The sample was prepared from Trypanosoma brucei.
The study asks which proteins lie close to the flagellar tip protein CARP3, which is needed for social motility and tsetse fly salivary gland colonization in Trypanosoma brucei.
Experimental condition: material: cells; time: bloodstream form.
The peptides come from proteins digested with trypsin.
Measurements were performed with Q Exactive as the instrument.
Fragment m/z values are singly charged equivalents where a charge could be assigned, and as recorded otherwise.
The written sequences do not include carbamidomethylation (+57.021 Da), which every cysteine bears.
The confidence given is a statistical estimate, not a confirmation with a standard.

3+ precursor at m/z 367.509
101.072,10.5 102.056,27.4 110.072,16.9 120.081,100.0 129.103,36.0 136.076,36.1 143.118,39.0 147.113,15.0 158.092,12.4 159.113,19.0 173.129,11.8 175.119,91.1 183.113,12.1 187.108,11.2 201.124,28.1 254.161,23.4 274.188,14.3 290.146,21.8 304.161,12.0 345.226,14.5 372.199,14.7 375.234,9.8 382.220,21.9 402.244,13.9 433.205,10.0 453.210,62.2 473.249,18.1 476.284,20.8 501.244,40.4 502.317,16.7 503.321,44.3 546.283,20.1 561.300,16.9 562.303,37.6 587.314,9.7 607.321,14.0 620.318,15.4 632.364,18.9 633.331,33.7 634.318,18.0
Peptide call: TRNEFYDR, 0.99
Modifications: none
Cleavages seen: 5 of 7
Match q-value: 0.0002
Species: Trypanosoma brucei
Annotation:
175.119	y1+
290.146	y2+
453.210	y3+
372.199	b3+
501.244	b4+
158.092	y1-NH3+
473.249	a4+
102.056	imm(E)
120.081	imm(F)
136.076	imm(Y)